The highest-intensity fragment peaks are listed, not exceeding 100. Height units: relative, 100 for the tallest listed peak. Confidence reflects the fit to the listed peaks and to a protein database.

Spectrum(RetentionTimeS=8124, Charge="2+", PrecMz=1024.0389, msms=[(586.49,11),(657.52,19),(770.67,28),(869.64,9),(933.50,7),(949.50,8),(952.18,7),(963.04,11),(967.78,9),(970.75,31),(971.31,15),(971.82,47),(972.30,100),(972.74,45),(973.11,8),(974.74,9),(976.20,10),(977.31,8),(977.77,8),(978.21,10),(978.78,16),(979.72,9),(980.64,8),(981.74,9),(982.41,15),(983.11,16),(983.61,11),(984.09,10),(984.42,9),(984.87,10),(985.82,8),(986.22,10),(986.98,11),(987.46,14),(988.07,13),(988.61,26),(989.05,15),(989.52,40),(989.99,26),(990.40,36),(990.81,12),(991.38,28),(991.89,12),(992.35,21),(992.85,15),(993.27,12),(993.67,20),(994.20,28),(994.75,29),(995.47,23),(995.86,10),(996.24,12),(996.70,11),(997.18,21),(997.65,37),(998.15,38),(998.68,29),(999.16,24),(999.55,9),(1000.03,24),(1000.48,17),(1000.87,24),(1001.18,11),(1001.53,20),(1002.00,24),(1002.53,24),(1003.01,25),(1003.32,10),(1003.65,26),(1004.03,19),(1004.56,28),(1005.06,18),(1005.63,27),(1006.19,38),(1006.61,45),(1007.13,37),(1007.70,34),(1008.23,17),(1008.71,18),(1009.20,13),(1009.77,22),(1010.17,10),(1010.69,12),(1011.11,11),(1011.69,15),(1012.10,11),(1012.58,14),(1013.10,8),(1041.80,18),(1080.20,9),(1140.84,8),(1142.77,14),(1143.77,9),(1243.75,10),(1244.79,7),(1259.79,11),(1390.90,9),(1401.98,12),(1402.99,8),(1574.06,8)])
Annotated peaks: 586.49 (y5), 657.52 (y6 +A), 770.67 (y7 +L), 869.64 (y8 +V), 970.75 (y9 +T), 1041.80 (y10 +A), 1142.77 (y11 +T), 1243.75 (y12 +T), 1401.98 (y14 +GT), 1574.06 (y16 +GD), 1006.61 (b11), 1390.90 (b15), 988.61 (b11-H2O), 1259.79 (b14-H2O), 1143.77 (y11 isotope), 1244.79 (y12 isotope), 1402.99 (y14 isotope)
Possible sequences:
#1 TSDVAGDGTTTATVLAQAIVR [probable]
Elemental formula: C85H147N25O33; Monoisotopic mass: 2046.0593 Da; Explained intensity: 15%; Bond coverage: 10 of 20; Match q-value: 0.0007; Precursor neutral mass: 2046.063 Da; Stretches of unproven order: T1-A5, G6-D7, G8-T9, Q17-R21

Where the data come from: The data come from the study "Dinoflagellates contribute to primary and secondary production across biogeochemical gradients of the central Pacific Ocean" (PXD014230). Sample details: organism: marine plankton community; material: particulate biomass on filter; setting: 200 m depth; station: 5. Enzyme: trypsin. Tandem mass spectra were obtained on Orbitrap Fusion. Expect fragment mass errors of up to 0.5 m/z.